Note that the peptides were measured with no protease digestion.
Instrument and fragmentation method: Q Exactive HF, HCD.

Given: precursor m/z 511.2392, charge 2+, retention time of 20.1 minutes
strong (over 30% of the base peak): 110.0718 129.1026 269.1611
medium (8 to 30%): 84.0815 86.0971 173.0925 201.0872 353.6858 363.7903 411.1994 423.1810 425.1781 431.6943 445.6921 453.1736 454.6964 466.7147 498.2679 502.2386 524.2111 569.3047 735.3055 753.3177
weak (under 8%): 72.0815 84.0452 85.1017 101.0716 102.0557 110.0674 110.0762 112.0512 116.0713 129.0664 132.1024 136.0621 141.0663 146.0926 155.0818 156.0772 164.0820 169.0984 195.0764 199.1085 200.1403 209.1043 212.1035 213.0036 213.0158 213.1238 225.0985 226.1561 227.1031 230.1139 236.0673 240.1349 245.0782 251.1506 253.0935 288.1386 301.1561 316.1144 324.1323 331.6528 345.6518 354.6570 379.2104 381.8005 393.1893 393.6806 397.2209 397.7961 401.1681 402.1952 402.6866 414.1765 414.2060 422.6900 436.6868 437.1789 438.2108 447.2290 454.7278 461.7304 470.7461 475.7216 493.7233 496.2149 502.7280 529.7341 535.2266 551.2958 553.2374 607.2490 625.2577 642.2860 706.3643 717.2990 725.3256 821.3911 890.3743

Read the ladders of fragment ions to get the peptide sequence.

The neutral mass calculated from the precursor m/z 511.2392 and charge 2+ is 1020.464 Da.

y series from the C-terminal end, starting value H2O + H+ (19.018):
y1 132.1024: +113.0846 = L/I
y2 269.1611: +137.0587 = H
y3 397.2209: +128.0598 = Q
y4 498.2679: +101.0470 = T
y5 569.3047: +71.0368 = A
y6 706.3643: +137.0596 = H
y7 821.3911: +115.0268 = D
End of the y ladder to MH+: 200.08 = a gap that fits A + E, or C + P (order open)

Series: b; read from: N-terminus; start: a proton (1.007):
b2 201.0872: +200.0799 = a gap that fits A + E, or C + P (order open)
b3 316.1144: +115.0272 = D
b4 453.1736: +137.0592 = H
b5 524.2111: +71.0375 = A
b6 625.2577: +101.0466 = T
b7 753.3177: +128.0600 = Q
b8 890.3743: +137.0566 = H
Between the last b ion and the whole peptide (MH+ - H2O): 113.09 = L/I

These steps get as far as <200.0799>DHATQHL, leaving the gaps open. L = Leu or Ile.

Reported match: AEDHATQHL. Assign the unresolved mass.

The gap of 200.0799 is AE, calculated 200.080.
Calculated mass 1020.462 Da; observed 1020.464 Da.

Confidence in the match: confident
Ion assignments: 110.07 -> imm. H, 269.16 -> y2, 173.09 -> a2, 753.32 -> b7, 411.20 -> y7++, 86.10 -> imm. L/I, 353.69 -> y6++, 569.30 -> y5, 445.69 -> b8++, 201.09 -> b2, 735.31 -> b7-H2O, 502.24 -> precursor-H2O++, 524.21 -> b5, 425.18 -> a4, 453.17 -> b4, 498.27 -> y4, 466.71 -> y8-H2O++, 625.26 -> b6, 253.09 -> int(DH), 438.21 -> int(HATQ), 102.06 -> imm. E, 132.10 -> y1, 821.39 -> y7, 402.20 -> y7-H2O++, 251.15 -> y2-H2O, 475.72 -> y8++, 607.25 -> b6-H2O, 436.69 -> b8-H2O++, 84.05 -> imm. E-H2O, 437.18 -> b8-NH3++, 496.21 -> a5, 706.36 -> y6, 502.73 -> precursor-NH3++, 397.22 -> y3, 101.07 -> imm. Q, 379.21 -> y3-H2O, 890.37 -> b8, 225.10 -> int(DH-CO), 324.13 -> int(DHA), 209.10 -> int(HA), 551.30 -> y5-H2O, 245.08 -> int(ED), 316.11 -> b3, 725.33 -> a7, 230.11 -> int(TQ), 212.10 -> int(TQ-H2O), 402.69 -> y7-NH3++